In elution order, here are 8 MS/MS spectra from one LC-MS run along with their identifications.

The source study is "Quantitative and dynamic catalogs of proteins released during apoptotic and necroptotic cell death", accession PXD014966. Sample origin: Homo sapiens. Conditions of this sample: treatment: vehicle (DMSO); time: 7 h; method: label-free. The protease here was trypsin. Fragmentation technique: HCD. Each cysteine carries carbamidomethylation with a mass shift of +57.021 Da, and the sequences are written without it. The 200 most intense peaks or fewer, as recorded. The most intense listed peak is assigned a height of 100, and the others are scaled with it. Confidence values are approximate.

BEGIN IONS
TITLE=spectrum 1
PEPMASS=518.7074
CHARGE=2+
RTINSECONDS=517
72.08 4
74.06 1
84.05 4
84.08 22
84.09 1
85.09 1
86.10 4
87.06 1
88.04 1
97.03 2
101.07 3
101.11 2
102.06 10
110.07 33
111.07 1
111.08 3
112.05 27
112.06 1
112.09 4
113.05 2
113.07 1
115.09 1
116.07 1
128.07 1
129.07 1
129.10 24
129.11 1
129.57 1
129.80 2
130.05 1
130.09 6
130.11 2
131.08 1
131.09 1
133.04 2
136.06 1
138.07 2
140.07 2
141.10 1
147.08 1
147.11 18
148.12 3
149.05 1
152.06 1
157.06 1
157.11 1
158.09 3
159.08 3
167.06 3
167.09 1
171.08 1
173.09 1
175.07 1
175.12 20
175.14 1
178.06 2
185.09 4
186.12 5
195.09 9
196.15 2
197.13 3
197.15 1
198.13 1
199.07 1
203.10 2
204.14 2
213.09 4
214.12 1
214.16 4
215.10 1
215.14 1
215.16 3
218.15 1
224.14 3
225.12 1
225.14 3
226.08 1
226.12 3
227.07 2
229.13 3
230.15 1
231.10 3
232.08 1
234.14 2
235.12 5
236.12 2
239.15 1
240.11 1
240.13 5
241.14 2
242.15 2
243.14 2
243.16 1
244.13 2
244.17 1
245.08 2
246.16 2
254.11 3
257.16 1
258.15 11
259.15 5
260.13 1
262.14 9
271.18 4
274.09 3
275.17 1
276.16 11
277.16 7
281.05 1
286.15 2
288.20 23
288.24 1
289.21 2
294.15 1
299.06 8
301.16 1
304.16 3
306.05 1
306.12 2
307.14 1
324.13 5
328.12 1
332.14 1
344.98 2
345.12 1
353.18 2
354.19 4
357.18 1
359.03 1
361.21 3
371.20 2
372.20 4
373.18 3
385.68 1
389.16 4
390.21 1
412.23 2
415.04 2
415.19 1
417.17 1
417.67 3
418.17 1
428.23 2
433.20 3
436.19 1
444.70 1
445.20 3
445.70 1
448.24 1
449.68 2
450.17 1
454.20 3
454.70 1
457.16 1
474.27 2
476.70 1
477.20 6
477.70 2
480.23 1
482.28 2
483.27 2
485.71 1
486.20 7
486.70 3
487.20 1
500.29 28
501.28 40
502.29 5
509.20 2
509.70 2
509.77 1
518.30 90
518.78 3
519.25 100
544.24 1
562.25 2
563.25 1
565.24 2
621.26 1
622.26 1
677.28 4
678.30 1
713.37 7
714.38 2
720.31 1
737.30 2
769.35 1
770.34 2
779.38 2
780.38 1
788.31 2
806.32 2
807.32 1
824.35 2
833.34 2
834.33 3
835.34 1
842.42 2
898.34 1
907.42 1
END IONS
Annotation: 175.12: y1, 304.16: y2, 433.20: y3, 562.25: y4, 677.28: y5, 806.32: y6, 231.10: b2, 157.11: y1-18, 158.09: y1-17, 286.15: y2-18, 415.19: y3-18, 544.24: y4-18, 788.31: y6-18, 213.09: b2-18, 457.16: b4-18, 102.06: a1, 203.10: a2, 509.70: prec-18(2+), 74.06: imm(T), 84.05: imm(E-18), 88.04: imm(D), 112.09: imm(R-17), 129.11: imm(R), 563.25: y4+i, 807.32: y6+i
Candidate: ETEDEEER (90%)
Calculated mass: 1035.3993 Da
Explained intensity: 9%
From protein: Translational activator of cytochrome c oxidase 1 (TACO1, Q9BSH4)
Order not fixed by the main ion series: E1-T2

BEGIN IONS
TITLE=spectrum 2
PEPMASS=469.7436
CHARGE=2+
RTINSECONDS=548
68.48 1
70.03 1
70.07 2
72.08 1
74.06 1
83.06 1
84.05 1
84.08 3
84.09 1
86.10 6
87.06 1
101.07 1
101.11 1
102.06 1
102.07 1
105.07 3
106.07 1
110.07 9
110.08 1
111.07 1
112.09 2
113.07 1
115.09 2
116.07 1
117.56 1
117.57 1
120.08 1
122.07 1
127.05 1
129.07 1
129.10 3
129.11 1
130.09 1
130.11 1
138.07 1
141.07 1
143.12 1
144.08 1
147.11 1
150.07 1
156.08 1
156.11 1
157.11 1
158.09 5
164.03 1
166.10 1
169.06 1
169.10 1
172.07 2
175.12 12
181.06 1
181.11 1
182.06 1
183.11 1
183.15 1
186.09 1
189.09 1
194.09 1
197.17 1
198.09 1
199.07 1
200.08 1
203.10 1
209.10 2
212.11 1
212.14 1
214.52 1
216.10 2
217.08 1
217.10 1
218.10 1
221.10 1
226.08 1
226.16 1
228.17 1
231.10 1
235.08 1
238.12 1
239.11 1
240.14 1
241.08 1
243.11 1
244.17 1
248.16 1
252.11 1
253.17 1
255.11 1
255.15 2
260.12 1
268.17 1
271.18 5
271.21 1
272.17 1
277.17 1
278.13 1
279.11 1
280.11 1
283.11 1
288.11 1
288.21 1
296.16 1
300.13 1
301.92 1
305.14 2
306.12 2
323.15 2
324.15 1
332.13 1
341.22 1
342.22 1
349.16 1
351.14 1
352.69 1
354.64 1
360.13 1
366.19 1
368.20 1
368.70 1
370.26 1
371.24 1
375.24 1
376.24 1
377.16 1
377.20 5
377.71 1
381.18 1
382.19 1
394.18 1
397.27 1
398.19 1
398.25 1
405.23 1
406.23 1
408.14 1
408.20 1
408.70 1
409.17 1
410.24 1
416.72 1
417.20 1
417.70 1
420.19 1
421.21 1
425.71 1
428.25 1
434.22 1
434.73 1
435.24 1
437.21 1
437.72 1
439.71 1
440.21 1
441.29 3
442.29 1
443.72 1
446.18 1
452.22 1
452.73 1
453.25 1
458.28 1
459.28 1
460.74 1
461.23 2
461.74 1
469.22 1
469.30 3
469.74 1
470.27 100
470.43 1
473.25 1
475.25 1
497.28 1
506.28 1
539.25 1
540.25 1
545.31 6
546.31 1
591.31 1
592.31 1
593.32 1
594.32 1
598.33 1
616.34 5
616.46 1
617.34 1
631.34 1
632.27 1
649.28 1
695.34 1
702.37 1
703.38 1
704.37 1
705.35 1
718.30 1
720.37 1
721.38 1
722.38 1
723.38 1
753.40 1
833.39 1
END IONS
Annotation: 175.12: y1, 272.17: y2, 371.24: y3, 458.28: y4, 545.31: y5, 616.34: y6, 753.40: y7, 377.20: y7(2+), 434.22: y8(2+), 186.09: b2, 323.15: b3, 394.18: b4, 157.11: y1-18, 255.15: y2-17, 598.33: y6-18, 368.20: y7-18(2+), 425.71: y8-17(2+), 169.06: b2-17, 305.14: b3-18, 306.12: b3-17, 377.16: b4-17, 158.09: a2, 366.19: a4, 460.74: prec-18(2+), 461.23: prec-17(2+), 469.74: prec(2+), 181.11: int HA-28, 209.10: int HA, 252.11: int NH, 70.07: imm(P), 72.08: imm(V), 87.06: imm(N), 110.07: imm(H), 112.09: imm(R-17), 129.11: imm(R), 111.07: imm(H)+i, 324.15: b3+i, 368.70: y7-18(2+)+i, 377.71: y7(2+)+i, 459.28: y4+i, 461.74: prec-17(2+)+i, 546.31: y5+i, 617.34: y6+i
Candidate: ANHASSVPR (99%)
Calculated mass: 937.4730 Da
Explained intensity: 28%
From protein: Platelet endothelial cell adhesion molecule (PECAM1, P16284)
Order not fixed by the main ion series: none

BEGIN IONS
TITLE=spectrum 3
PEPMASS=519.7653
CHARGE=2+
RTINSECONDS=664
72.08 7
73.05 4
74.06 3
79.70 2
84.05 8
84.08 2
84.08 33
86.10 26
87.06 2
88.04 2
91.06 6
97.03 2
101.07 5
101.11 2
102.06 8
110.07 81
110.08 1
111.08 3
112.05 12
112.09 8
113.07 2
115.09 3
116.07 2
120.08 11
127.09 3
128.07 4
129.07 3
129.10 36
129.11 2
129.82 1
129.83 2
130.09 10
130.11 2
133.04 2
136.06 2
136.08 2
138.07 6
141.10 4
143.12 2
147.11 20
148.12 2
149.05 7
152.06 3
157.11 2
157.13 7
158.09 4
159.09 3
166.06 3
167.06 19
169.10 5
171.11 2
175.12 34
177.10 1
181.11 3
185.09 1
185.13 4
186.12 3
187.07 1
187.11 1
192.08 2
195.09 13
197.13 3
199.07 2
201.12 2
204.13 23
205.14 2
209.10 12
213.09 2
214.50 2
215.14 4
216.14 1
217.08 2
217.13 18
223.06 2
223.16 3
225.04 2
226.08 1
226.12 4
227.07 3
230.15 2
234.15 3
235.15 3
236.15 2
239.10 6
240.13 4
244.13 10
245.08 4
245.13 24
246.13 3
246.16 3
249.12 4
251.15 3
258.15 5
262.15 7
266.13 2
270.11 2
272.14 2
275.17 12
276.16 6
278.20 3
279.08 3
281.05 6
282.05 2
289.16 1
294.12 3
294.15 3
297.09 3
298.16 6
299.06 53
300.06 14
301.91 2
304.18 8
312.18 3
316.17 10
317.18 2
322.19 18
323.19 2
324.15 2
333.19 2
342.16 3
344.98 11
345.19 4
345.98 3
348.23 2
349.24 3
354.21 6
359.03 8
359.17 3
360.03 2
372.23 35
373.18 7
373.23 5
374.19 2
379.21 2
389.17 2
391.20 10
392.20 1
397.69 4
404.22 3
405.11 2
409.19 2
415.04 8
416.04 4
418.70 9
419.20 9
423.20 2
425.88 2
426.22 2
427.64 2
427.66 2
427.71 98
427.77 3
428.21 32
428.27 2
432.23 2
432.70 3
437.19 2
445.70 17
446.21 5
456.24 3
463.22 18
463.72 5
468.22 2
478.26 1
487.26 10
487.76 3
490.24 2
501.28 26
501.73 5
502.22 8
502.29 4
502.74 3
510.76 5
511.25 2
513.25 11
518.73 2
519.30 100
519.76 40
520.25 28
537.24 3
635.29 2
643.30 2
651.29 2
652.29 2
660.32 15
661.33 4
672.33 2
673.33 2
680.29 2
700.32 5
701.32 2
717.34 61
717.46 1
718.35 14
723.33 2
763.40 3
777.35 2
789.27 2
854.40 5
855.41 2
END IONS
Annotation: 175.12: y1, 312.18: y2, 426.22: y3, 513.25: y4, 660.32: y5, 717.34: y6, 359.17: y6(2+), 854.40: y7, 427.71: y7(2+), 463.22: y8(2+), 185.13: b2, 322.19: b3, 379.21: b4, 157.11: y1-18, 158.09: y1-17, 643.30: y5-17, 700.32: y6-17, 418.70: y7-18(2+), 419.20: y7-17(2+), 304.18: b3-18, 298.16: b6-18(2+), 157.13: a2, 510.76: prec-18(2+), 511.25: prec-17(2+), 266.13: int AHG, 342.16: int HGF, 86.10: imm(L/I), 87.06: imm(N), 110.07: imm(H), 112.09: imm(R-17), 120.08: imm(F), 129.11: imm(R), 111.08: imm(H)+i, 323.19: b3+i, 428.21: y7(2+)+i, 463.72: y8(2+)+i, 661.33: y5+i, 718.35: y6+i, 855.41: y7+i
Candidate: LAHGFSNHR (99%)
Calculated mass: 1037.5155 Da
Explained intensity: 35%
From protein: E3 ubiquitin-protein ligase HUWE1 (HUWE1, Q7Z6Z7)
Order not fixed by the main ion series: none

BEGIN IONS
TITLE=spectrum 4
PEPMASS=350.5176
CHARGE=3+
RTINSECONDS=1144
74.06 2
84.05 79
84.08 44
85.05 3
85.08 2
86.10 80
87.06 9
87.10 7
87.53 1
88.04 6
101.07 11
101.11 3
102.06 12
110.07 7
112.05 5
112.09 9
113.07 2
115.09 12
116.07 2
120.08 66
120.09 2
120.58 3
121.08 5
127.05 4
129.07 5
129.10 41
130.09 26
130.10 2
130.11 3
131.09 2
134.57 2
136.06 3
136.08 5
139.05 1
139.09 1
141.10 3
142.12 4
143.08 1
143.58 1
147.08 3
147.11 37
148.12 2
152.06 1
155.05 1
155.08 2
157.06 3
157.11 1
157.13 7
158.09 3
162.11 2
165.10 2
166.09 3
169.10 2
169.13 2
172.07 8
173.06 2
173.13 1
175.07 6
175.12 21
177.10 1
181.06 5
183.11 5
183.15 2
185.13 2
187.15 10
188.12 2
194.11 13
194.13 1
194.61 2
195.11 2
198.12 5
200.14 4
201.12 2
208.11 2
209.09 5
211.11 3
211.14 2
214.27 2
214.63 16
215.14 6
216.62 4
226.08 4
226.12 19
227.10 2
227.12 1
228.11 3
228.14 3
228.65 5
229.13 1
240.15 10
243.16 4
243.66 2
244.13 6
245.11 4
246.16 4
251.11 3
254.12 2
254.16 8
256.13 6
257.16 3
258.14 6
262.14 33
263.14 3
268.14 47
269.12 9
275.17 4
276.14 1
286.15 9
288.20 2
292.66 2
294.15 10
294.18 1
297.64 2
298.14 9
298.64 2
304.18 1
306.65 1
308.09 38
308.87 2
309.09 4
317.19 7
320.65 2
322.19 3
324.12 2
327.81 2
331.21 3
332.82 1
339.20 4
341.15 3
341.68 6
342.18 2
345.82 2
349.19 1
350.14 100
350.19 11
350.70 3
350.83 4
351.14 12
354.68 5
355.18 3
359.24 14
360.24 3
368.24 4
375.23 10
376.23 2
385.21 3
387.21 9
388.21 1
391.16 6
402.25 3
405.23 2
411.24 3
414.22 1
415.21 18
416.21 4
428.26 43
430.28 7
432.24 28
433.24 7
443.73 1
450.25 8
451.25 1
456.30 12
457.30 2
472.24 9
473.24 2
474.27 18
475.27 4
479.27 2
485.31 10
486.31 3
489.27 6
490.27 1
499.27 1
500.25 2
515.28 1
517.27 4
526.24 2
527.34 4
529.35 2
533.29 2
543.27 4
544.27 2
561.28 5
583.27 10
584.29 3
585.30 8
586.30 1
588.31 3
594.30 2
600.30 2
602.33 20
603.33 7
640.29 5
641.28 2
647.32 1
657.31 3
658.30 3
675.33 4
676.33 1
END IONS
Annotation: 147.11: y1, 74.06: y1(2+), 262.14: y2, 375.23: y3, 188.12: y3(2+), 489.27: y4, 286.15: b2, 143.58: b2(2+), 561.28: b4, 675.33: b5, 129.10: y1-18, 130.09: y1-17, 244.13: y2-18, 245.11: y2-17, 472.24: y4-17, 600.30: y5-17, 268.14: b2-18, 134.57: b2-18(2+), 415.21: b3-18, 208.11: b3-18(2+), 543.27: b4-18, 657.31: b5-18, 102.06: a1, 405.23: a3, 533.29: a4, 647.32: a5, 432.24: int RFQ, 84.05: imm(E-18), 84.08: imm(K-17), 86.10: imm(L/I), 87.06: imm(N), 88.04: imm(D), 101.07: imm(Q), 101.11: imm(K), 112.09: imm(R-17), 120.08: imm(F), 85.05: imm(E-18)+i, 85.08: imm(K-17)+i, 87.10: imm(L/I)+i, 121.08: imm(F)+i, 130.11: y1-18+i, 131.09: y1-17+i, 148.12: y1+i, 263.14: y2+i, 376.23: y3+i, 416.21: b3-18+i, 473.24: y4-17+i, 490.27: y4+i, 544.27: b4-18+i, 676.33: b5+i
Candidate: ERFQNLDK (99%)
Calculated mass: 1048.5302 Da
Explained intensity: 45%
From protein: Actin-related protein 2/3 complex subunit 1B (ARPC1B, O15143)
Order not fixed by the main ion series: E1-R2, F3-Q4

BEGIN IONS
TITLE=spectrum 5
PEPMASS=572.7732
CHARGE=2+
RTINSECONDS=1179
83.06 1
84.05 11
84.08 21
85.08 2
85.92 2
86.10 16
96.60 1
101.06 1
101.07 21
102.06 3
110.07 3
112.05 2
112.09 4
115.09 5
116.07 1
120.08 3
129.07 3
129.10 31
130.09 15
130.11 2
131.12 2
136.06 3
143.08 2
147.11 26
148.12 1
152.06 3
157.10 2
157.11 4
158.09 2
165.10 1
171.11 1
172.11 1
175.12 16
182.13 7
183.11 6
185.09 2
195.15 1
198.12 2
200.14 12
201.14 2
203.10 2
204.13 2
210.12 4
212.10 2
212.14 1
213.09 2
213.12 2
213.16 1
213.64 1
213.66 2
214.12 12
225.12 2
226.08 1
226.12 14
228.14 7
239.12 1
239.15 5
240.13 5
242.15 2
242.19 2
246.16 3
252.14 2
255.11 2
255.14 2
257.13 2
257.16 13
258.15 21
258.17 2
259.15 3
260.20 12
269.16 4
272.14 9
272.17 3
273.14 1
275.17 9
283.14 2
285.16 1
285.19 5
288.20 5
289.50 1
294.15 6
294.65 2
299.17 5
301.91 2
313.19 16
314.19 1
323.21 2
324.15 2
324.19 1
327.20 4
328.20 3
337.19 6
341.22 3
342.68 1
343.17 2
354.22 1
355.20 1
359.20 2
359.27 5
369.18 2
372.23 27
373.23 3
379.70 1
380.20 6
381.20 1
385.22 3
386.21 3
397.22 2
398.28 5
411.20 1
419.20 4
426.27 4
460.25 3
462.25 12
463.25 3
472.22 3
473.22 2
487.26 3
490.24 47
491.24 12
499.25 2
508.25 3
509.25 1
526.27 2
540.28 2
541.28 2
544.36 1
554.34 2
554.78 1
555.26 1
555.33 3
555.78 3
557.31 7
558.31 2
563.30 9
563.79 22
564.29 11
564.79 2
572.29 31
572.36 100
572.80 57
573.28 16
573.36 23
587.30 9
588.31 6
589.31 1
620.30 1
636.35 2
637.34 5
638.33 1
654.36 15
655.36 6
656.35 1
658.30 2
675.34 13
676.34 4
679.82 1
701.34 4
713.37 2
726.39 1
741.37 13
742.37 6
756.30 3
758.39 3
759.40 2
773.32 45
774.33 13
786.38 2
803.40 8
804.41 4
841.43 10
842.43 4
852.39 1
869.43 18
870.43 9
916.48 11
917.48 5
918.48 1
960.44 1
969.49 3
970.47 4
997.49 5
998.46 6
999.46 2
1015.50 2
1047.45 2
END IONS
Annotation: 147.11: y1, 275.17: y2, 372.23: y3, 343.17: b3, 472.22: b4, 658.30: b5, 773.32: b6, 129.10: y1-18, 130.09: y1-17, 257.16: y2-18, 258.15: y2-17, 354.22: y3-18, 355.20: y3-17, 756.30: b6-17, 84.05: imm(E-18), 84.08: imm(K-17), 101.07: imm(Q), 102.06: imm(E), 112.09: imm(R-17), 85.08: imm(K-17)+i, 130.11: y1-18+i, 148.12: y1+i, 259.15: y2-17+i, 373.23: y3+i, 774.33: b6+i
Candidate: RGEEWDPQK (99%)
Calculated mass: 1143.5309 Da
Explained intensity: 24%
From protein: Sperm-associated antigen 7 (SPAG7, O75391)
Order not fixed by the main ion series: R1-E3
Likely also present: RDFAPPGQQK (2+, m/z 572.30): 272.14: b2, 419.20: b3, 460.25: y4, 490.24: b4, 557.31: y5, 587.30: b5, 654.36: y6, 741.37: b7, 869.43: b8, 997.49: b9

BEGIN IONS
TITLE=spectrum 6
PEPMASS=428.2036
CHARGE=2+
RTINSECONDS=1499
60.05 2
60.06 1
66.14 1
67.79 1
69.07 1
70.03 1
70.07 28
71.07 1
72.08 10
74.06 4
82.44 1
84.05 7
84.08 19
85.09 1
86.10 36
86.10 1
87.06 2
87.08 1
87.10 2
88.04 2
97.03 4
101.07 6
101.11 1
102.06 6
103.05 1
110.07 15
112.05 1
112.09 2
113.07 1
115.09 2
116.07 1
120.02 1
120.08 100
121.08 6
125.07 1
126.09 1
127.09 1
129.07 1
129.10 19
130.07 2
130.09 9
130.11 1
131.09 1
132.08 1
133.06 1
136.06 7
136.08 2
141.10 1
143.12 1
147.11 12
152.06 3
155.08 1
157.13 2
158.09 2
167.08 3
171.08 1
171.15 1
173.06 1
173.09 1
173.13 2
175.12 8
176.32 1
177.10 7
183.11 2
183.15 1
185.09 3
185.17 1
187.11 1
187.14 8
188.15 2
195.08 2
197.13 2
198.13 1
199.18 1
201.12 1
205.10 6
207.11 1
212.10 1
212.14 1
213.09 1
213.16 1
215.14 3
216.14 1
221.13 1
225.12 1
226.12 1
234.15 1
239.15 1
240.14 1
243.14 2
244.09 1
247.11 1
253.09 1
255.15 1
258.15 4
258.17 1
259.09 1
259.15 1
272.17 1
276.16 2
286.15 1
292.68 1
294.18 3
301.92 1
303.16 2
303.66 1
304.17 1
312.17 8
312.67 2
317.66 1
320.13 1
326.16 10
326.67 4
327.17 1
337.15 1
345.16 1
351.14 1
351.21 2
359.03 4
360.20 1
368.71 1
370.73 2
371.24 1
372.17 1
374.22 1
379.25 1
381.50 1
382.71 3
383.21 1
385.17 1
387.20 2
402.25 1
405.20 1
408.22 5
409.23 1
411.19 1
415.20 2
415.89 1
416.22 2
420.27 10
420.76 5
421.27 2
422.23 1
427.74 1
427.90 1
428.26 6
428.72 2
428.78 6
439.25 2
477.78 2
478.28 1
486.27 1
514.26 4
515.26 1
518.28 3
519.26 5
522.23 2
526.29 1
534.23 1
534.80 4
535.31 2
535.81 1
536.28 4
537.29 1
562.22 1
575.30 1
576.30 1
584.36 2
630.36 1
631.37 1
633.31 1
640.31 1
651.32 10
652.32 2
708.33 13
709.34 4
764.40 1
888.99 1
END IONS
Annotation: 147.11: y1, 294.18: y2, 351.21: y3, 408.22: y4, 536.28: y5, 651.32: y6, 326.16: y6(2+), 708.33: y7, 205.10: b2, 320.13: b3, 562.22: b6, 129.10: y1-18, 130.09: y1-17, 519.26: y5-17, 633.31: y6-18, 177.10: a2, 534.23: a6, 84.05: imm(Q-17), 84.08: imm(K-17), 88.04: imm(D), 101.07: imm(Q), 101.11: imm(K), 120.08: imm(F), 85.09: imm(K-17)+i, 121.08: imm(F)+i, 130.11: y1-18+i, 131.09: y1-17+i, 326.67: y6(2+)+i, 327.17: y6(2+)+2i, 409.23: y4+i, 537.29: y5+i, 652.32: y6+i, 709.34: y7+i
Candidate: FGDQGGFK (99%)
Calculated mass: 854.3923 Da
Explained intensity: 44%
From protein: Nuclear pore complex protein Nup153 (NUP153, P49790)
Order not fixed by the main ion series: none
Likely also present: EREVHILEEK (3+, m/z 427.90): 276.16: y2, 286.15: b2, 405.20: y3, 415.20: b3, 518.28: y4, 631.37: y5

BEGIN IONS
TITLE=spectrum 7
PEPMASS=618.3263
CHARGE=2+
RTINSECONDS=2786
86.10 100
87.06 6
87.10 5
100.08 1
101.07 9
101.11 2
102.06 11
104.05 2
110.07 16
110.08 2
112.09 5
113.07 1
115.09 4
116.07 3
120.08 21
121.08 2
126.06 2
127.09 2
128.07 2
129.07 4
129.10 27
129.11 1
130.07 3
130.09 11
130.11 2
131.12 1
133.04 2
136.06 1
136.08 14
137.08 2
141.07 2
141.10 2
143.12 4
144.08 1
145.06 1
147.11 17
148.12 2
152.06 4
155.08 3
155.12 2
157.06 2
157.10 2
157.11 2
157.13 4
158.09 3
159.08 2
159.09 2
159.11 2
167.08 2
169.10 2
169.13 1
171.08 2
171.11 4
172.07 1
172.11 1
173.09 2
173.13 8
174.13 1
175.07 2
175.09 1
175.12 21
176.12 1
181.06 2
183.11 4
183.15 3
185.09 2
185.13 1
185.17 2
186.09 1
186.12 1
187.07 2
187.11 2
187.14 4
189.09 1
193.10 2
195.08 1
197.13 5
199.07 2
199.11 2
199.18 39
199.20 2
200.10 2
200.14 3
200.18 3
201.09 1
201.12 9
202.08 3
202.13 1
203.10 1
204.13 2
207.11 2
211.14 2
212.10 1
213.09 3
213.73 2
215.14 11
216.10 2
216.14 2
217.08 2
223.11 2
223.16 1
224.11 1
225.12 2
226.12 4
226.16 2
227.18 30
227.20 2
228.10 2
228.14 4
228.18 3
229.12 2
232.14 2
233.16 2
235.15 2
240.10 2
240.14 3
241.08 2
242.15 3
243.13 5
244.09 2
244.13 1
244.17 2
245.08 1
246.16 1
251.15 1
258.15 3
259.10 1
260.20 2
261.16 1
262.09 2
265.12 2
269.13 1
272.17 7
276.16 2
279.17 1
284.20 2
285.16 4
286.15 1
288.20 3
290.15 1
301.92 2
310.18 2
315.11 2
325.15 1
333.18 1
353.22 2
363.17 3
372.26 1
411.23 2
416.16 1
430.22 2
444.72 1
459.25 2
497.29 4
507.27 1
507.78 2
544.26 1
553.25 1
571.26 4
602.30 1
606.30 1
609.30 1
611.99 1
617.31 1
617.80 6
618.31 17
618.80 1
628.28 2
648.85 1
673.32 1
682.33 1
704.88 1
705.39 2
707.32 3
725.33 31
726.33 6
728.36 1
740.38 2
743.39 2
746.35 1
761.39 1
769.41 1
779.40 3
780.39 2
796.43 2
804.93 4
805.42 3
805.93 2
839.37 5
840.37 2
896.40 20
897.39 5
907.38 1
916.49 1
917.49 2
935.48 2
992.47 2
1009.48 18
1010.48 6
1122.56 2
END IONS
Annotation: 147.11: y1, 310.18: y2, 411.23: y3, 571.26: y4, 628.28: y5, 725.33: y6, 363.17: y6(2+), 839.37: y7, 896.40: y8, 1009.48: y9, 1122.56: y10, 227.18: b2, 129.10: y1-18, 130.09: y1-17, 707.32: y6-18, 199.18: a2, 127.09: int PG-28, 143.12: int IG-28, 155.08: int PG, 171.11: int IG, 172.07: int GN, 212.10: int NP, 262.09: int CT, 265.12: int TY, 269.13: int GNP, 284.20: int LIG, 285.16: int IGN, 315.11: int PGC, 416.16: int PGCT, 86.10: imm(L/I), 87.06: imm(N), 101.11: imm(K), 133.04: imm(C(cam)), 136.08: imm(Y), 87.10: imm(L/I)+i, 137.08: imm(Y)+i, 148.12: y1+i, 726.33: y6+i, 840.37: y7+i, 897.39: y8+i, 1010.48: y9+i
Candidate: ILIGNPGCTYK (99%)
Calculated mass: 1234.6380 Da
Explained intensity: 48%
From protein: Alpha-ketoglutarate-dependent dioxygenase FTO (FTO, Q9C0B1)
Order not fixed by the main ion series: none

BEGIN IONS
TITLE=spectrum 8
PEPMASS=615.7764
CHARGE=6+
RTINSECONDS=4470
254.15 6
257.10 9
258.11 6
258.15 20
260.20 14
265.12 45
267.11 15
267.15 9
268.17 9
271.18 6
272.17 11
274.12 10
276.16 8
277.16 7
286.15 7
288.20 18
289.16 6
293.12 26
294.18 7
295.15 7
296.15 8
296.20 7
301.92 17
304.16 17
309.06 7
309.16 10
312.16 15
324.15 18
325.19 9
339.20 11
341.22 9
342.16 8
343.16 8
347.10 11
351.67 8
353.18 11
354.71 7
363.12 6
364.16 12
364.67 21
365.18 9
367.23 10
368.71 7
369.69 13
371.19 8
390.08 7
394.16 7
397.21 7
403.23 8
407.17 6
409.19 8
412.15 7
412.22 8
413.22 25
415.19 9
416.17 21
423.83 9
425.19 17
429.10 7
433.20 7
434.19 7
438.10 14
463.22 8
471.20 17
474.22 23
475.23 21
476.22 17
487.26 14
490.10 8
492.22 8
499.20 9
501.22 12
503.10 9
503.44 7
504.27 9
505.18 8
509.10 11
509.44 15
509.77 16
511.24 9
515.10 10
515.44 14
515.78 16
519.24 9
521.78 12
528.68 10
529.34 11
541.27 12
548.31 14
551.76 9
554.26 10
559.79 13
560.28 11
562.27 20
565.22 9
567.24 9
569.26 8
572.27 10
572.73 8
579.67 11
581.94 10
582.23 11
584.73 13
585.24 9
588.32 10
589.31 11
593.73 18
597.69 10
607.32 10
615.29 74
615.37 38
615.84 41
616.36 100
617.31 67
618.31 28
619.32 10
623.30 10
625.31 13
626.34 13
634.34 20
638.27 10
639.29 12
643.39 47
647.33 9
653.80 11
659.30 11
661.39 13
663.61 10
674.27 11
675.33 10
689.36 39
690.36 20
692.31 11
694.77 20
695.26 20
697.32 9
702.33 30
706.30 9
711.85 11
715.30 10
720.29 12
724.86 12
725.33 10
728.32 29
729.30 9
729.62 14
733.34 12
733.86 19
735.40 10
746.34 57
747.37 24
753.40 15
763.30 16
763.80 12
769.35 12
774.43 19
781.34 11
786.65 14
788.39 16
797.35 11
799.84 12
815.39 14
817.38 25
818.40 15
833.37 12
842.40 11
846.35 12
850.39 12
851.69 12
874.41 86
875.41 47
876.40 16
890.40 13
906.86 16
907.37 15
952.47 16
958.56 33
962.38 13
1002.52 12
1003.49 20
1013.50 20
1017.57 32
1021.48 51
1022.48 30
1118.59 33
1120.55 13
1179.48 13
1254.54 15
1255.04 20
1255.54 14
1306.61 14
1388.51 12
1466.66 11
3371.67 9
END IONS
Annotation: 276.16: y2, 413.22: y3, 560.28: y4, 309.16: y5(2+), 746.34: y6, 817.38: y7, 409.19: y7(2+), 874.41: y8, 1021.48: y9, 511.24: y9(2+), 1120.55: y10, 1306.61: y12, 653.80: y12(2+), 1466.66: y13, 1254.54: y21(2+), 890.40: b22(3+), 258.15: y2-18, 364.67: y6-18(2+), 551.76: y10-18(2+), 296.20: b3-18, 367.23: b4-18, 842.40: b8-17, 258.11: int GAE, 304.16: int VFG, 342.16: int GFH, 347.10: int CGE, 425.19: int TWH, 471.20: int EGFH, 501.22: int HPEH, 365.18: y6-18(2+)+i, 875.41: y8+i, 1022.48: y9+i, 1255.04: y21(2+)+i, 1255.54: y21(2+)+2i
Candidate: VLTAMNQTWHPEHFFCSHCGEVFGAEGFHEK (90%)
Calculated mass: 3688.6075 Da
Explained intensity: 22%
From protein: Leupaxin (LPXN, O60711)
Order not fixed by the main ion series: V1-H10, P11-H18, G20-E21, E30-K31